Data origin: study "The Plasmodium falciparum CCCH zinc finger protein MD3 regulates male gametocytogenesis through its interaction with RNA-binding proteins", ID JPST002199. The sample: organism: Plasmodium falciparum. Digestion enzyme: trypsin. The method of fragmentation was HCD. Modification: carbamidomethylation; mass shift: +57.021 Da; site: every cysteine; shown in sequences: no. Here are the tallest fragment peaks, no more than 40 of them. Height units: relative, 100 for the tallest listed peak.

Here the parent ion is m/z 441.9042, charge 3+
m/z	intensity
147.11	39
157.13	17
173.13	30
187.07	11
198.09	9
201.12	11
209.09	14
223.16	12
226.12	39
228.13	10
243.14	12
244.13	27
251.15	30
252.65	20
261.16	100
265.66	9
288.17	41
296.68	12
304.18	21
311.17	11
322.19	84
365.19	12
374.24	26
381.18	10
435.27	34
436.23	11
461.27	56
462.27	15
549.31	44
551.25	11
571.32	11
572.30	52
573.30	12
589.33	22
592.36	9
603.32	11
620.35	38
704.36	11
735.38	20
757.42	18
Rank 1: ALHLNADQSINK
Probability correct: 99%
Modified residues: none | Monoisotopic mass: 1322.6943 Da | Share of listed intensity explained: 77% | Bonds covered: 9 of 11 | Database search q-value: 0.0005 | Residues the ladder does not order: A1-H3
Annotation:
147.11	39	y1
157.13	17	a2
173.13	30	int(SI-CO)
187.07	11	int(AD)
198.09	9	none
201.12	11	int(SI)
209.09	14	none
223.16	12	int(LH-CO)
226.12	39	none
228.13	10	int(LN)
243.14	12	y2-H2O
244.13	27	y2-NH3
251.15	30	int(LH)
252.65	20	none
261.16	100	y2
265.66	9	none
288.17	41	none
296.68	12	none
304.18	21	b3-H2O
311.17	11	none
322.19	84	b3
365.19	12	int(HLN)
374.24	26	y3
381.18	10	none
435.27	34	b4
436.23	11	parent-NH3^3
461.27	56	y4
462.27	15	none
549.31	44	b5
551.25	11	none
571.32	11	y5-H2O
572.30	52	y5-NH3
573.30	12	none
589.33	22	y5
592.36	9	a6
603.32	11	b6-NH3
620.35	38	b6
704.36	11	y6
735.38	20	b7
757.42	18	none